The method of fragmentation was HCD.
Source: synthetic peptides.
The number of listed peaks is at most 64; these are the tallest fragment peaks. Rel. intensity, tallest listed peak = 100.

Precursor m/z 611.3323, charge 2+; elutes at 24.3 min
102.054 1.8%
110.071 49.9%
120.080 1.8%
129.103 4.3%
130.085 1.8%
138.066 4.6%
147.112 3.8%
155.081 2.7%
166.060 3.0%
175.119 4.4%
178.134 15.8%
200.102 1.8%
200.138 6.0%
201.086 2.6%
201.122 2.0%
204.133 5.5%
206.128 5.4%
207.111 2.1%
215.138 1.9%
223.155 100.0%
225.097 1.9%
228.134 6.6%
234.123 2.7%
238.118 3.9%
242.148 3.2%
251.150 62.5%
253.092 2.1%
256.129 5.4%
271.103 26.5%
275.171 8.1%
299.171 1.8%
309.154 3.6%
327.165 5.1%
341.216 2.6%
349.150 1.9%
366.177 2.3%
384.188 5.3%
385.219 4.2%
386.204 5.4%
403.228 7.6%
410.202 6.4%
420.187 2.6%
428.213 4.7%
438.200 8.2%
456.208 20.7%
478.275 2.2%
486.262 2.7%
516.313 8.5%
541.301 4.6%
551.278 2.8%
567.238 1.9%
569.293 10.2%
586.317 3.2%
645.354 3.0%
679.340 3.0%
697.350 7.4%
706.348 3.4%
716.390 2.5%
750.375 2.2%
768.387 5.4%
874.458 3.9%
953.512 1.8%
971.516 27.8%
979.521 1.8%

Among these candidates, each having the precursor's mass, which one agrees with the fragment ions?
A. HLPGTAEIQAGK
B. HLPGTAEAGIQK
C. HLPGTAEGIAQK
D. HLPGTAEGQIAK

A, peptide HLPGTAEIQAGK. Matched b and y ions: 12 for A, 10 for B, 10 for C and 9 for D.

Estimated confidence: near certain, 99%
Interpreted peaks:
147.112: y1
204.133: y2
275.171: y3
403.228: y4
516.313: y5
645.354: y6
716.390: y7
874.458: y9
971.516: y10
486.262: y10++
251.150: b2
706.348: b7
129.103: y1-H2O
130.085: y1-NH3
385.219: y4-H2O
386.204: y4-NH3
223.155: a2
155.081: int. PG
200.102: int. QA
201.086: int. AE
238.118: int. PGT-H2O
242.148: int. IQ
256.129: int. PGT
327.165: int. PGTA
456.208: int. PGTAE
569.293: int. PGTAEI
102.054: Imm-E
110.071: Imm-H